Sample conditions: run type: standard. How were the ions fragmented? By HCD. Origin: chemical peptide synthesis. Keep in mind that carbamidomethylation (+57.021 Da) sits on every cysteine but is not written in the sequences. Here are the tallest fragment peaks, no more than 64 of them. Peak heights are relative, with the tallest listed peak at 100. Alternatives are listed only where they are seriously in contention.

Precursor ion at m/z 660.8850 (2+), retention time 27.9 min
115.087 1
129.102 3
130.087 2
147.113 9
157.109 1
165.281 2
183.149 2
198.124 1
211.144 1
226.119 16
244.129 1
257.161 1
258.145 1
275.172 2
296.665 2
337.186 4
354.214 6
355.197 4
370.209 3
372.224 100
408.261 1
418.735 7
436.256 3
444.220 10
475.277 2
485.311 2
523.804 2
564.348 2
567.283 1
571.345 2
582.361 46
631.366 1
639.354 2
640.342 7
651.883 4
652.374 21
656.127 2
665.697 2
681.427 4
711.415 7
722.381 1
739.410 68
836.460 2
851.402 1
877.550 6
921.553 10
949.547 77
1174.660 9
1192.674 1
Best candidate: RASEPVVPLPQK (almost certain)
Chemical formula: C59H101N17O17
Theoretical neutral mass: 1319.7561 Da
Precursor mass error: -0.5 ppm
Observed mass: 1319.755 Da
Annotated peaks:
115.087 1 ?
129.102 3 y1-H2O
130.087 2 y1-NH3
147.113 9 y1
157.109 1 ?
165.281 2 ?
183.149 2 int. PL-CO
198.124 1 int. PQ-CO
211.144 1 int. PL
226.119 16 int. PQ
244.129 1 ?
257.161 1 y2-H2O
258.145 1 y2-NH3
275.172 2 y2
296.665 2 ?
337.186 4 ?
354.214 6 y3-H2O
355.197 4 y3-NH3
370.209 3 b7^2+
372.224 100 y3
408.261 1 ?
418.735 7 b8^2+
436.256 3 int. PLPQ
444.220 10 b4
475.277 2 b9^2+
485.311 2 y4
523.804 2 b10^2+
564.348 2 ?
567.283 1 ?
571.345 2 ?
582.361 46 y5
631.366 1 ?
639.354 2 ?
640.342 7 b6
651.883 4 p-H2O^2+
652.374 21 p-NH3^2+
656.127 2 ?
665.697 2 ?
681.427 4 y6
711.415 7 a7
722.381 1 b7-NH3
739.410 68 b7
836.460 2 b8
851.402 1 ?
877.550 6 y8
921.553 10 a9
949.547 77 b9
1174.660 9 b11
1192.674 1 ?